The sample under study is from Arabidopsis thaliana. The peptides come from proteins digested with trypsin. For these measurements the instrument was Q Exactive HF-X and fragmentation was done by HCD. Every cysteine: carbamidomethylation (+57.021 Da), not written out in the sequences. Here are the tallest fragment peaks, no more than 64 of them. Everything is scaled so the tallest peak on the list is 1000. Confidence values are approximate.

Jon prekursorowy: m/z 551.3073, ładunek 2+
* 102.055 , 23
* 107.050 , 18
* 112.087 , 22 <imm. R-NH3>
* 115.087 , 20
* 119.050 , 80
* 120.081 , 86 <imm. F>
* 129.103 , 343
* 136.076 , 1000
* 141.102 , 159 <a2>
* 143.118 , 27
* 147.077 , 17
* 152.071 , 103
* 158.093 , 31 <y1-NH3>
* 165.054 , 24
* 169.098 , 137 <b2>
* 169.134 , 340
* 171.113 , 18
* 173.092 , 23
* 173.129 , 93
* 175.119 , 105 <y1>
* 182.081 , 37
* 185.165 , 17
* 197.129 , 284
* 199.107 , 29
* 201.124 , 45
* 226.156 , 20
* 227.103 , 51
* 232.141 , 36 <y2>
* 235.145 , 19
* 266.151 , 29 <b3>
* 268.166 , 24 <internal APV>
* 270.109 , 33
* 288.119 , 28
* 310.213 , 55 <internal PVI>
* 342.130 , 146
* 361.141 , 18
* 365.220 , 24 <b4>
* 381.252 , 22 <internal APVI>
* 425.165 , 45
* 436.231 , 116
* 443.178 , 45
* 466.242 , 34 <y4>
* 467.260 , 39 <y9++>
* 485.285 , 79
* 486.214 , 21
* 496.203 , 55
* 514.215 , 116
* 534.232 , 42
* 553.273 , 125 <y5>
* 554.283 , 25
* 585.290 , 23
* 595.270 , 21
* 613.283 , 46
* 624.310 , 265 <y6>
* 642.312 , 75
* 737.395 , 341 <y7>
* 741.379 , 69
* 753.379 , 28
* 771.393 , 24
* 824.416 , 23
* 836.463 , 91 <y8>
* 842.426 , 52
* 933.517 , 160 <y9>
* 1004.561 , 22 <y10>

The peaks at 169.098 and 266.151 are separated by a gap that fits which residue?
That is a gap of 97.053, so it matches proline (P) (residue mass 97.053).

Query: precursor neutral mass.
In daltons, 1100.600, from (m/z − 1.00728) × 2.

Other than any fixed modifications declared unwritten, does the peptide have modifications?
No.

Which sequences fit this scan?
PAPVIASFSGR
Chance of being right: 99%

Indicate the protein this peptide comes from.
Subtilisin-like protease SBT1.6 (SBT1.6, O49607), residues 478 to 488.